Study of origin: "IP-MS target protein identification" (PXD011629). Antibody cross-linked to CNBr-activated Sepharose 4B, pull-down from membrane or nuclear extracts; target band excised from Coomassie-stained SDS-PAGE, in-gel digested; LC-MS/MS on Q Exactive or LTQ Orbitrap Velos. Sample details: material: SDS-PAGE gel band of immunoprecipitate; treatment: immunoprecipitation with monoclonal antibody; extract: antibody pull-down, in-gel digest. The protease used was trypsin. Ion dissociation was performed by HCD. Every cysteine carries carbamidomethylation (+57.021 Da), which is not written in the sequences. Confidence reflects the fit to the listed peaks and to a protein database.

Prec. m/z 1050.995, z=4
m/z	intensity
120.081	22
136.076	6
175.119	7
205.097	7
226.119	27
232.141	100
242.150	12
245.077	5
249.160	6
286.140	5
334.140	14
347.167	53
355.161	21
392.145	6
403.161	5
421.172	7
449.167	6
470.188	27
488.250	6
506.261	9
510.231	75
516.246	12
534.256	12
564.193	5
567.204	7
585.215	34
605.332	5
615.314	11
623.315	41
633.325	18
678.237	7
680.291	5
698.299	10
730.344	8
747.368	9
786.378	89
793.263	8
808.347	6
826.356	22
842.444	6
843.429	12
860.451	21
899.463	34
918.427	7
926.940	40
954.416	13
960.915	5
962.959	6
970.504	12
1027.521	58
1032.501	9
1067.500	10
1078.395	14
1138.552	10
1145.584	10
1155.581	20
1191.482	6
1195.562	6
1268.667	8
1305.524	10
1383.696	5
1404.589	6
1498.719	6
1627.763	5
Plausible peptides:
1) FGESIVNLGDIDNDGFEDVAIGAPQEDDLQGAIYIYN[Deamidated]GR - 99%
Modified residues: deamidation on N37; Chemical formula: C184H274N46O67; Calculated mass: 4199.9447 Da; Bond coverage: 24 of 38; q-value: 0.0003; Taxon: Homo sapiens
Peak labels:
120.081	22	F immonium
136.076	6	Y immonium
175.119	7	y1
205.097	7	b2
226.119	27	int. PQ
232.141	100	y2
242.150	12	int. LQ
245.077	5	int. ED
249.160	6	n/a
286.140	5	int. LGD
334.140	14	b3
347.167	53	y3
355.161	21	int. PQE
392.145	6	int. FED
403.161	5	b4-H2O
421.172	7	b4
449.167	6	int. DGFE
470.188	27	int. PQED
488.250	6	n/a
506.261	9	a5
510.231	75	y4
516.246	12	b5-H2O
534.256	12	b5
564.193	5	n/a
567.204	7	n/a
585.215	34	int. PQEDD
605.332	5	a6
615.314	11	b6-H2O
623.315	41	y5
633.325	18	b6
678.237	7	n/a
680.291	5	n/a
698.299	10	int. PQEDDL
730.344	8	b7-NH3
747.368	9	b7
786.378	89	y6
793.263	8	n/a
808.347	6	n/a
826.356	22	n/a
842.444	6	b8-H2O
843.429	12	b8-NH3
860.451	21	b8
899.463	34	y7
918.427	7	y16-NH3^2
926.940	40	y16^2
954.416	13	n/a
960.915	5	n/a
962.959	6	n/a
970.504	12	y8
1027.521	58	y9
1032.501	9	b10
1067.500	10	n/a
1078.395	14	n/a
1138.552	10	y10-NH3
1145.584	10	b11
1155.581	20	y10
1191.482	6	n/a
1195.562	6	n/a
1268.667	8	y11
1305.524	10	n/a
1383.696	5	y12
1404.589	6	n/a
1498.719	6	y13
1627.763	5	y14